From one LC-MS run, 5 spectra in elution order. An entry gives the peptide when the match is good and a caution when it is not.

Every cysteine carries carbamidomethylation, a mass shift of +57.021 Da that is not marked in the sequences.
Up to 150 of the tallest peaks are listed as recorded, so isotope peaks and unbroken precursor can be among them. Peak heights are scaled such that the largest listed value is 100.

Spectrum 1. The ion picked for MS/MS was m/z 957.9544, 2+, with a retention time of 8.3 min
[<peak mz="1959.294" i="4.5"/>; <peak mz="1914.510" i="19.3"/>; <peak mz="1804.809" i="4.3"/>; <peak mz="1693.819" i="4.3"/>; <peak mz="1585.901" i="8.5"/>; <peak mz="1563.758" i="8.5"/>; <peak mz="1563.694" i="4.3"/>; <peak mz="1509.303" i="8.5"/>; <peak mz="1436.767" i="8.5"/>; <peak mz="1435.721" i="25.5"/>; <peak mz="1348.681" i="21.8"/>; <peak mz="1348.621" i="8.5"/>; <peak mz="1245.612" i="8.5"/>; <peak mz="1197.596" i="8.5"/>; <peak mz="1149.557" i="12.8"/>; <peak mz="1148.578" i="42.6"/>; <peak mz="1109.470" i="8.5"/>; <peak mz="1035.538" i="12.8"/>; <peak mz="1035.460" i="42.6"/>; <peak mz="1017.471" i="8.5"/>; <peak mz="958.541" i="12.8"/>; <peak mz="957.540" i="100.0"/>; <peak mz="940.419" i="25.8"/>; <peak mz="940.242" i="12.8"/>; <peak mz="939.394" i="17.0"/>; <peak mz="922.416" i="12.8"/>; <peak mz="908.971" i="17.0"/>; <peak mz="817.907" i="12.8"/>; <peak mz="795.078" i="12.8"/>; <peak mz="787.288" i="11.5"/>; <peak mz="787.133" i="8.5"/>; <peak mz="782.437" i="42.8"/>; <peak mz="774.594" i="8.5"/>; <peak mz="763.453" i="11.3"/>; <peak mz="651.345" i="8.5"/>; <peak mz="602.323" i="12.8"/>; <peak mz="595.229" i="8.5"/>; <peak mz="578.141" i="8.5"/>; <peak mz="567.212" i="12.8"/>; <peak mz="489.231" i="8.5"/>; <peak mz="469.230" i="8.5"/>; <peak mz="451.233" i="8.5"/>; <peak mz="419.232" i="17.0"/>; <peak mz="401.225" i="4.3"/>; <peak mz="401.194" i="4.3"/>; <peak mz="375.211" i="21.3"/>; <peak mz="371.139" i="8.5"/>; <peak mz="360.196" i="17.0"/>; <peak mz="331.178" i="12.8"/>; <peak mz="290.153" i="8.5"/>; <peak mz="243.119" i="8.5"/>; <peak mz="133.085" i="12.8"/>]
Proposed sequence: S(+79.97)LAQSSLLSCSVLEGAGR (90%)
Marked peaks: [(360.196, "y4"), (489.231, "y5"), (602.323, "y6"), (1148.578, "y11"), (1348.681, "y13"), (1435.721, "y14"), (1563.758, "y15"), (817.907, "y16²⁺"), (567.212, "b5"), (1017.471, "y10-H2O"), (469.230, "b5-H3PO4"), (782.437, "b8-H3PO4"), (1109.470, "b10-H2O"), (908.971, "p-H3PO4²⁺")]

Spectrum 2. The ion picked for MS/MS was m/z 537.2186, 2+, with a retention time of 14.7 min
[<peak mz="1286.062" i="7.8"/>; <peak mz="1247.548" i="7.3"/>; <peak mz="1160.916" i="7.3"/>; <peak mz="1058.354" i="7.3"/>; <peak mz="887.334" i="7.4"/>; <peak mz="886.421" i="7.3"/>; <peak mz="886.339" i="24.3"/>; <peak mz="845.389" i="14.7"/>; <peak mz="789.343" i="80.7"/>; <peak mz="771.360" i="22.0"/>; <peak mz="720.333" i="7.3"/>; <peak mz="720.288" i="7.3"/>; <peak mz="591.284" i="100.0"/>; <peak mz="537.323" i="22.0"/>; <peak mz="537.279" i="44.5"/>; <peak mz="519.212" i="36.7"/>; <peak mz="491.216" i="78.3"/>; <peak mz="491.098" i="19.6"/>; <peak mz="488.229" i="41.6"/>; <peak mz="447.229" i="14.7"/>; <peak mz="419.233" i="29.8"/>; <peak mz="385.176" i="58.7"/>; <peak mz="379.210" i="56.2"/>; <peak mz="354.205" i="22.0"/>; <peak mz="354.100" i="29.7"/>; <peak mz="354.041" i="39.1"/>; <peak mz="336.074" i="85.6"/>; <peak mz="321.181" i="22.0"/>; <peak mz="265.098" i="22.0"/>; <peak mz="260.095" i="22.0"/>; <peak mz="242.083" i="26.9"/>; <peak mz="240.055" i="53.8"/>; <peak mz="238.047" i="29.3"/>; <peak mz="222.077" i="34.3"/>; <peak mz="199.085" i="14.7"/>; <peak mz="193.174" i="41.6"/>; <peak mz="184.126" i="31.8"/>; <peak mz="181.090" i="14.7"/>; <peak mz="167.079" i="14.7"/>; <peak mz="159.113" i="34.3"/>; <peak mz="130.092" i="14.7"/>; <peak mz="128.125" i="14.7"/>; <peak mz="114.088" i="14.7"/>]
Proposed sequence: SVS(+79.97)EPDFGR (80%); else S(+79.97)VSEPDFGR (15%)
Marked peaks (best match): [(379.210, "y3"), (591.284, "y5"), (720.333, "y6"), (354.100, "b3"), (789.343, "y7-H3PO4"), (385.176, "b4-H3PO4"), (159.113, "a2"), (488.229, "p-H3PO4²⁺")]

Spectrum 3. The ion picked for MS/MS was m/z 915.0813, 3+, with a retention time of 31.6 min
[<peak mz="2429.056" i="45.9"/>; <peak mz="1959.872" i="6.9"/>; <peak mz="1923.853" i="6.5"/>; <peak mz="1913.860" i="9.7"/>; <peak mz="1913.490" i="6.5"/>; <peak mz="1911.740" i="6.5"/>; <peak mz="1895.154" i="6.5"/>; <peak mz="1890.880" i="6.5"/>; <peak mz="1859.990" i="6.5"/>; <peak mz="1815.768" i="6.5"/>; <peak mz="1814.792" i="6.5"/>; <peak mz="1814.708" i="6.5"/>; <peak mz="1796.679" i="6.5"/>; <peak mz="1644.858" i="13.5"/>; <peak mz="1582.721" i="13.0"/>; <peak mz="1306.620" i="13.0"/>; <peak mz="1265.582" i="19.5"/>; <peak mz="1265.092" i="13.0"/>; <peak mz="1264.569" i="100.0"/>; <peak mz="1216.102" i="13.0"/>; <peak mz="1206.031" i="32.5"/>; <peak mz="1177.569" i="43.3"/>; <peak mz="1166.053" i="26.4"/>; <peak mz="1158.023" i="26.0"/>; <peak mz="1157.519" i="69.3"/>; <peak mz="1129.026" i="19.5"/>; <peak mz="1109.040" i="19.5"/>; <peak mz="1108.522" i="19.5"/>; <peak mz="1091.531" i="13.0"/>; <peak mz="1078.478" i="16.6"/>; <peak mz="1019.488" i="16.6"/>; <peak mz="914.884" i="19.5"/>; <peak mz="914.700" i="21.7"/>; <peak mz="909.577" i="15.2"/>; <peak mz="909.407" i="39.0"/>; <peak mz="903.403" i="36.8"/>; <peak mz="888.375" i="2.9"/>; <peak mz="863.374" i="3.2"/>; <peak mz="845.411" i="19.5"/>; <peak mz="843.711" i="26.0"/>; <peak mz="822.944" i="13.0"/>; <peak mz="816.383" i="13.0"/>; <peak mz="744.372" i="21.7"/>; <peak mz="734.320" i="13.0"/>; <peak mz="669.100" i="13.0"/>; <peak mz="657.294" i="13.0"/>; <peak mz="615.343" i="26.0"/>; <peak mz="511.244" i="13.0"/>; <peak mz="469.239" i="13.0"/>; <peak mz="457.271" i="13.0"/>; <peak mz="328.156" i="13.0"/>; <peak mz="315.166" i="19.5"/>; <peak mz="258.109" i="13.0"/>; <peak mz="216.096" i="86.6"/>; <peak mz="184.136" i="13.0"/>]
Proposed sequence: SQVDGSTEQS(+79.97)PKLESASSTEPEELK (75%); else SQVDGST(+79.97)EQSPKLESASSTEPEELK (5%); else SQVDGS(+79.97)TEQSPKLESASSTEPEELK (5%)
Marked peaks (best match): [(615.343, "y5"), (744.372, "y6"), (845.411, "y7"), (1019.488, "y9"), (1177.569, "y11"), (1306.620, "y12"), (1644.858, "y15"), (1129.026, "y20²⁺"), (1157.519, "y21²⁺"), (2429.056, "y22"), (1264.569, "y23²⁺"), (216.096, "b2"), (315.166, "b3"), (1108.522, "y21-H3PO4²⁺"), (1166.053, "y22-H3PO4²⁺"), (1206.031, "y22-H2O²⁺"), (657.294, "b7-H2O"), (909.407, "p-NH3³⁺"), (258.109, "internal-EQ"), (1158.023, "y21²⁺ iso1")]

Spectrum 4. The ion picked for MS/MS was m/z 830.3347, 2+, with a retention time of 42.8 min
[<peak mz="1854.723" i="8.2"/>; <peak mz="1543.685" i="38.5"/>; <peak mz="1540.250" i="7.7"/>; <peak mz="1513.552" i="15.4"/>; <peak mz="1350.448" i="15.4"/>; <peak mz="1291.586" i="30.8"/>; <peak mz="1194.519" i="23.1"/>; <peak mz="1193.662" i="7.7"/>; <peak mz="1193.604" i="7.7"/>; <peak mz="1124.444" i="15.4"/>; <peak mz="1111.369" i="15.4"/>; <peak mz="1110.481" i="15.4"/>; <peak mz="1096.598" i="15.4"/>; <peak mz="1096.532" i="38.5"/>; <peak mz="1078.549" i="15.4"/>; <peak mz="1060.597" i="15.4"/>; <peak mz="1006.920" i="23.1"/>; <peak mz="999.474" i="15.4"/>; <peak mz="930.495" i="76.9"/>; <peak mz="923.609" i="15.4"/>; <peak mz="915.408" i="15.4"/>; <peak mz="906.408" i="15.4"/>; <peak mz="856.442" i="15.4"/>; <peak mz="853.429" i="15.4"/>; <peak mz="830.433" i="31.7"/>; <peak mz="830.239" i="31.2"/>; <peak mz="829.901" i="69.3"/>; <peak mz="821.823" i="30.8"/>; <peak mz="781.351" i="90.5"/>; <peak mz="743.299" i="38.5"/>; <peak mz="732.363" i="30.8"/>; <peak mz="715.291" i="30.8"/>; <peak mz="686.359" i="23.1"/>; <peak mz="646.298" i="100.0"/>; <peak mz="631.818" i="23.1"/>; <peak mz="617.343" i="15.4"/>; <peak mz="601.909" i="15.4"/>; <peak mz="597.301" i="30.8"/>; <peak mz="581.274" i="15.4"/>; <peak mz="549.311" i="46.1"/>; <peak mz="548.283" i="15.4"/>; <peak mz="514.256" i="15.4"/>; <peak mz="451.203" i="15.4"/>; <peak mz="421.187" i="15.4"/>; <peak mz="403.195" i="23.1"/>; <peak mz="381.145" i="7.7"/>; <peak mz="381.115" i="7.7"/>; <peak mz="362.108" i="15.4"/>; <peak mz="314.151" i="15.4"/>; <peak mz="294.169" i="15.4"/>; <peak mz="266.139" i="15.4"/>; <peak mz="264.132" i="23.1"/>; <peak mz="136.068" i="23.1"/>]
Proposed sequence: NSS(+79.97)PPS(+79.97)PFHPAAYK (55%); else NS(+79.97)SPPS(+79.97)PFHPAAYK (30%)
Marked peaks (best match): [(549.311, "y5"), (686.359, "y6"), (930.495, "y8"), (1194.519, "y10"), (1291.586, "y11"), (646.298, "y11²⁺"), (1111.369, "b9"), (1513.552, "b13"), (1193.604, "y11-H3PO4"), (597.301, "y11-H3PO4²⁺"), (781.351, "p-H3PO4²⁺"), (821.823, "p-NH3²⁺"), (403.195, "internal-PAAY")]

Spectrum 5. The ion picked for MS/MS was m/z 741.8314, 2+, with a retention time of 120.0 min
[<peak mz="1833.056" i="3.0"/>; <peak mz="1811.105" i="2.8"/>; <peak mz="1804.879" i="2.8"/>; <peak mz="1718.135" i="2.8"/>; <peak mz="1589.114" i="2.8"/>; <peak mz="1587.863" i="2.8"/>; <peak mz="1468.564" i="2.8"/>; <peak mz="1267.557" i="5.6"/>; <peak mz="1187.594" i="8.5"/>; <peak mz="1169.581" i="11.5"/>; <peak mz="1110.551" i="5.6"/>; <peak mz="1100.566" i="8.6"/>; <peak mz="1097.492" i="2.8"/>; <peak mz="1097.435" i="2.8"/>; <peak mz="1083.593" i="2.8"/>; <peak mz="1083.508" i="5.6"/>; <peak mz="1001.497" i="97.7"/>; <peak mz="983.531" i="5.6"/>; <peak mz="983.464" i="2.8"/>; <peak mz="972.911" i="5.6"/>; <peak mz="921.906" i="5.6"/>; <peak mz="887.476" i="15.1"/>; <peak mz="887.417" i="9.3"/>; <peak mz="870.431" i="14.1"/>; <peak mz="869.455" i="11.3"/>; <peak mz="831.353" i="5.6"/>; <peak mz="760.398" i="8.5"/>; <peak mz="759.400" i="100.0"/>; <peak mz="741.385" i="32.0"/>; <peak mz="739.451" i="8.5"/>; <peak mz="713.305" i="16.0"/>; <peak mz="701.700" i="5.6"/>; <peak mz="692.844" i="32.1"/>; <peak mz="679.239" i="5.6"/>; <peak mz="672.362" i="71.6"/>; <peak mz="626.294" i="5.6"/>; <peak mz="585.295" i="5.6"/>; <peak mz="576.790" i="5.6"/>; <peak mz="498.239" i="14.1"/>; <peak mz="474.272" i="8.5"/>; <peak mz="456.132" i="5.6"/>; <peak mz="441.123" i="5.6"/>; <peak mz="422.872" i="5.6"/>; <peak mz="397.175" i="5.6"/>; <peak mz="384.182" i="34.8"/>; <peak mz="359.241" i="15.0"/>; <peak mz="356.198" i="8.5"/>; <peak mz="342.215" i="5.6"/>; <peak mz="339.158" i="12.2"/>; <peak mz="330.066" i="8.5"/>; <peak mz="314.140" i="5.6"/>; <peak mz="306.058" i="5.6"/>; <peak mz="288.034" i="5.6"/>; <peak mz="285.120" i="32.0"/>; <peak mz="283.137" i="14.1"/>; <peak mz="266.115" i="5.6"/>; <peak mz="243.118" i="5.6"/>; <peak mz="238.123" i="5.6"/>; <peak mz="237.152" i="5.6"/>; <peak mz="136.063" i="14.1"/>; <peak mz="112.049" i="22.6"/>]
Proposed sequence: TNS(+79.97)VNQSPTDAIR (85%); else T(+79.97)NSVNQSPTDAIR (10%)
Marked peaks (best match): [(359.241, "y3"), (474.272, "y4"), (672.362, "y6"), (759.400, "y7"), (1001.497, "y9"), (1100.566, "y10"), (1267.557, "y11"), (342.215, "y3-NH3"), (869.455, "y8-H2O"), (870.431, "y8-NH3"), (1169.581, "y11-H3PO4"), (585.295, "y11-H3PO4²⁺"), (285.120, "b3-H3PO4"), (384.182, "b4-H3PO4"), (498.239, "b5-H3PO4"), (626.294, "b6-H3PO4"), (1097.492, "b11-H3PO4"), (692.844, "p-H3PO4²⁺"), (760.398, "y7 iso1")]

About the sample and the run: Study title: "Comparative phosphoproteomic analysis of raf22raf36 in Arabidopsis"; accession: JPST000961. The analysed material came from Arabidopsis thaliana. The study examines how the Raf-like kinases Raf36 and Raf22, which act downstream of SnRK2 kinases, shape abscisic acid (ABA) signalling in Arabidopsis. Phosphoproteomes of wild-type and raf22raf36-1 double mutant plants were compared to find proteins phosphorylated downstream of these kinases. Digested with trypsin. MS/MS acquired on TripleTOF 5600.